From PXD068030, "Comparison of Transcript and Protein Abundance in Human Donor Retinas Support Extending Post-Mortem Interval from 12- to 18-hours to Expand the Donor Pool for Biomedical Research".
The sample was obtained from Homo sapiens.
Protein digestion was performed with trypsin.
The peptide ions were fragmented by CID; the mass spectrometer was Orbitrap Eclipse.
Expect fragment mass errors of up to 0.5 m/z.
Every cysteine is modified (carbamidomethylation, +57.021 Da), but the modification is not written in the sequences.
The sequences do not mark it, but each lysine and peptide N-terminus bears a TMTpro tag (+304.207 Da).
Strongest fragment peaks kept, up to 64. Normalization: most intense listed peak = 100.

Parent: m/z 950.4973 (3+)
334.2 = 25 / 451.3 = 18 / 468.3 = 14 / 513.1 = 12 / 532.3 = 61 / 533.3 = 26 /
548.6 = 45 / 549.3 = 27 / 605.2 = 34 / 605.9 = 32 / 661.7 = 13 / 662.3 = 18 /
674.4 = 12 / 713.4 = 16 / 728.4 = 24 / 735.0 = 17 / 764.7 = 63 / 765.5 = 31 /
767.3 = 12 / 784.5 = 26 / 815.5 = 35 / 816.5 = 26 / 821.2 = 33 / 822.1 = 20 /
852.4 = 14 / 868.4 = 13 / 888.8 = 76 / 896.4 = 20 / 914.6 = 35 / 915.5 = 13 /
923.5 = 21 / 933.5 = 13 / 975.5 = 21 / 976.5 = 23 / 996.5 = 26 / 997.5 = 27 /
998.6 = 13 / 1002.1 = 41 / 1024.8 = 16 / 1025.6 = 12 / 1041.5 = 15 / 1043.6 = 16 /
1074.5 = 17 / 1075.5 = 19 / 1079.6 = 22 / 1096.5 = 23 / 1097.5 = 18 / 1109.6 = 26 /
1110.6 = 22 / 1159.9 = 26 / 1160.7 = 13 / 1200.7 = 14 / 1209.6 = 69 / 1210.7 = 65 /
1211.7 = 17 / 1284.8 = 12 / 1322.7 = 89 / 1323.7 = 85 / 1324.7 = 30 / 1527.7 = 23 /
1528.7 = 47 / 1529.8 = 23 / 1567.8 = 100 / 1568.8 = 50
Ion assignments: 1322.7: b_9 | 1323.7: b_9 M+1 | 888.8: b_13++ | 1209.6: b_8 | 1210.7: b_8 M+1 | 764.7: y_13++ | 532.3: y_4 | 815.5: y_7 | 821.2: y_14++ | 533.3: y_4 M+1 | 1159.9: b_18++ | 728.4: y_6 | 1527.7: y_13 | 1096.5: b_7 | 975.5: y_8 | 896.4: b_5 | 1097.5: b_7 M+1 | 1074.5: y_9 | 1025.6: b_6 | 767.3: b_4
Proposed sequence: FSLDEEAILPDQIVCSPVPM(ox)LR
Confidence: firm, 99%
Alternatives: none
Calculated mass: 2848.4675 Da
Intensity explained: 43%
Bond coverage: 11 of 21
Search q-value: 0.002
Taxon: Homo sapiens
Observed mass: 2848.470 Da
Order not shown by the fragments: F1-D4, P10-I13, P17-V18, P19-R22